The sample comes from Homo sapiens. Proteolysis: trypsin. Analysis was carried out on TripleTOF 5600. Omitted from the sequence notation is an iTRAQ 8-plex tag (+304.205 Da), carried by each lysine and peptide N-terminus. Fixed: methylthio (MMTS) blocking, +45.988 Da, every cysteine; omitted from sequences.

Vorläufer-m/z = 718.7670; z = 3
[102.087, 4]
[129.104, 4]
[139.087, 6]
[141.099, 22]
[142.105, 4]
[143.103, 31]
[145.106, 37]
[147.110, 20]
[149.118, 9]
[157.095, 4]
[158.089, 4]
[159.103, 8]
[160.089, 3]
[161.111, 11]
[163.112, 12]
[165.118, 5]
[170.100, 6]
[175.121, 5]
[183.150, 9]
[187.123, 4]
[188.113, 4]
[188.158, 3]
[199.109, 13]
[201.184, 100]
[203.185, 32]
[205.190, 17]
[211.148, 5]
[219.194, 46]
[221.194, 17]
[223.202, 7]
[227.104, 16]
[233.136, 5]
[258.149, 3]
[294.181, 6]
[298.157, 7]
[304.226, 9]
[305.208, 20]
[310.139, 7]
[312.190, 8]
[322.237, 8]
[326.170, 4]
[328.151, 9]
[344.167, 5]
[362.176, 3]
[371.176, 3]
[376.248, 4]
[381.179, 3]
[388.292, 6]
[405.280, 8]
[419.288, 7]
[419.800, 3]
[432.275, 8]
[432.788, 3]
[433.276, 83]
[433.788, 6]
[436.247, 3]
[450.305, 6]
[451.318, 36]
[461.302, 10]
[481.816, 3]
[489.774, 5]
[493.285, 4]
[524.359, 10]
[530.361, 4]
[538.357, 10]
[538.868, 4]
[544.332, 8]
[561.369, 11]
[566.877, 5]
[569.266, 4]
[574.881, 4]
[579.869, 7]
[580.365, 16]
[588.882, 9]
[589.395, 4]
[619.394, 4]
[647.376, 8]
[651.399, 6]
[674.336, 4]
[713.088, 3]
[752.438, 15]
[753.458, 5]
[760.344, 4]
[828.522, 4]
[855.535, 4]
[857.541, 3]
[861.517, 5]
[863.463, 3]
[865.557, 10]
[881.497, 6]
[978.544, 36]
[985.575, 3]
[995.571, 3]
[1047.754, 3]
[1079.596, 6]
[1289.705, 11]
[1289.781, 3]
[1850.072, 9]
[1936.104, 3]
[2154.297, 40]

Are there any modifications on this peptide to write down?
The answer is no.

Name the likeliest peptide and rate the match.
QKPITPETAEK
P(correct): 0.99

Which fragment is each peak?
{"y_1 +K": 451.318, "y_2 +E": 580.365, "y_3 +A": 651.399, "y_4 +T": 752.438, "y_5 +E": 881.497, "y_6 +P": 978.544, "y_6^2": 489.774, "y_7 +T": 1079.596, "y_9 +PI": 1289.705, "y_10^2 +K": 861.517, "b_1 +Q": 433.276, "b_2 +K": 865.557, "b_3^2 +P": 481.816, "b_4^2 +I": 538.357, "b_5^2 +T": 588.882, "y_5-H2O": 863.463, "b_5-H2O^2": 579.869, "a_1": 405.280, "precursor-NH3^3": 713.088, "precursor": 2154.297, "PIT-H2O internal": 294.181, "TPE-H2O internal": 310.139, "PIT internal": 312.190, "TPE internal": 328.151}

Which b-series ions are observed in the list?
b1, b2, b3, b4 and b5.